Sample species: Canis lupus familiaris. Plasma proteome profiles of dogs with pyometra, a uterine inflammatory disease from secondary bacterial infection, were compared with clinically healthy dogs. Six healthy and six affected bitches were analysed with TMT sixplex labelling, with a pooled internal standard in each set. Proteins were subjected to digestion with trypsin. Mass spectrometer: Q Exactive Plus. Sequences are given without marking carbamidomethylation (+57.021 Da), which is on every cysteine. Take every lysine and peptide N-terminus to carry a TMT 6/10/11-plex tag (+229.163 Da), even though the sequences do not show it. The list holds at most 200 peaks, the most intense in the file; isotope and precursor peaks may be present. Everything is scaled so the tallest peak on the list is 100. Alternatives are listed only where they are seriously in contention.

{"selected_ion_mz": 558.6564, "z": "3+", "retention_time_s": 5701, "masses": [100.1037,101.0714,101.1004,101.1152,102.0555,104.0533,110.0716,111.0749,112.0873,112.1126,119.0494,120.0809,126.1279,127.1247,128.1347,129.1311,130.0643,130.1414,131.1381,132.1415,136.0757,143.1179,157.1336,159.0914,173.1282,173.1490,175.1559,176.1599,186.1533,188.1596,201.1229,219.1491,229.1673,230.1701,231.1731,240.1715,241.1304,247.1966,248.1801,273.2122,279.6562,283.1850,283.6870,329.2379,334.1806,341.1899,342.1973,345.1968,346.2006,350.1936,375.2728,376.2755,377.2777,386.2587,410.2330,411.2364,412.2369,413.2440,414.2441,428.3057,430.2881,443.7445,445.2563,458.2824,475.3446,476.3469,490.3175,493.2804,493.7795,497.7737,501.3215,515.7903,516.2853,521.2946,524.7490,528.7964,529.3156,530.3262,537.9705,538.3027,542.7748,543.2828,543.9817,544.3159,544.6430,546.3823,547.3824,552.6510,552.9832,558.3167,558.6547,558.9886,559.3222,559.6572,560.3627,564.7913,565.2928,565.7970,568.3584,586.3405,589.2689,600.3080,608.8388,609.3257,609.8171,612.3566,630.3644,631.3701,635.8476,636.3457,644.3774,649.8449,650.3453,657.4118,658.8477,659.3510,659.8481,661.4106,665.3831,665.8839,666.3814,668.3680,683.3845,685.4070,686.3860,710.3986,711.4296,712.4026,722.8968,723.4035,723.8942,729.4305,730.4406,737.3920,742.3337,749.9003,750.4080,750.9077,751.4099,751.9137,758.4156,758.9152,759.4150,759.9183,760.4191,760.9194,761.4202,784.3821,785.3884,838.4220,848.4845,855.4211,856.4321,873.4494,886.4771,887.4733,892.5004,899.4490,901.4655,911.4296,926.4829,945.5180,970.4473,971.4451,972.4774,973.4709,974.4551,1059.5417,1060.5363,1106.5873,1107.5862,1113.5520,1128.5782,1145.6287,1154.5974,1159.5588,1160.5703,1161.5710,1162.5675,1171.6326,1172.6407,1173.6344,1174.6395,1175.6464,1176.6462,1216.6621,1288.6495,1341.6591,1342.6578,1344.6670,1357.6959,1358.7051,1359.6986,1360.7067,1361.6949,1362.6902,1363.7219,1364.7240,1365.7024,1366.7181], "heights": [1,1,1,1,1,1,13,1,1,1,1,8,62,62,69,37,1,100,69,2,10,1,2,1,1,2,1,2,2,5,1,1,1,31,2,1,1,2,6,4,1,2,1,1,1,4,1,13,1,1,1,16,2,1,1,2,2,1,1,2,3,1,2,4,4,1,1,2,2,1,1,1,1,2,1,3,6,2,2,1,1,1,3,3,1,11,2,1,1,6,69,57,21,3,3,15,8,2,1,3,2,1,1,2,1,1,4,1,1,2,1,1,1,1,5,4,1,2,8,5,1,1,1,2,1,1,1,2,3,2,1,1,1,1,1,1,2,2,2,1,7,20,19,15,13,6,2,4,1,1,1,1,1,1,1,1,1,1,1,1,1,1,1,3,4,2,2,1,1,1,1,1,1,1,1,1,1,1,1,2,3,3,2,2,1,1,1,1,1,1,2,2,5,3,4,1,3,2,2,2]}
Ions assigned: {"376.2755": "y(1)", "475.3446": "y(2)", "546.3823": "y(3)", "683.3845": "y(4)", "945.5180": "y(6)", "1145.6287": "y(8)", "1216.6621": "y(9)", "608.8388": "y(9)(2+)", "665.3831": "y(10)(2+)", "345.1968": "b(1)", "458.2824": "b(2)", "529.3156": "b(3)", "630.3644": "b(4)", "729.4305": "b(5)", "892.5004": "b(6)", "1128.5782": "b(8)", "612.3566": "b(4)-H2O", "711.4296": "b(5)-H2O", "430.2881": "a(2)", "501.3215": "a(3)", "552.6510": "p-H2O(3+)", "558.6547": "p(3+)", "136.0757": "Imm-Y", "230.1701": "intact tag", "126.1279": "reporter ion", "127.1247": "reporter ion", "128.1347": "reporter ion", "129.1311": "reporter ion", "130.1414": "reporter ion", "131.1381": "reporter ion", "132.1415": "reporter ion M+1", "231.1731": "intact tag M+1", "346.2006": "b(1) M+1", "377.2777": "y(1) M+1", "476.3469": "y(2) M+1", "547.3824": "y(3) M+1", "552.9832": "p-H2O(3+) M+1", "558.9886": "p(3+) M+1", "559.3222": "p(3+) M+2", "559.6572": "p(3+) M+3", "631.3701": "b(4) M+1", "665.8839": "y(10)(2+) M+1", "666.3814": "y(10)(2+) M+2", "730.4406": "b(5) M+1"}
Rank 1: DLATVYVDAVK and a sodium ion in place of a proton (+21.982 Da), position not fixed by the fragments (very likely)
Source protein: Apolipoprotein A-I (APOA1, P02648) | Residues: 36-46 | Neutral mass: 1672.947 Da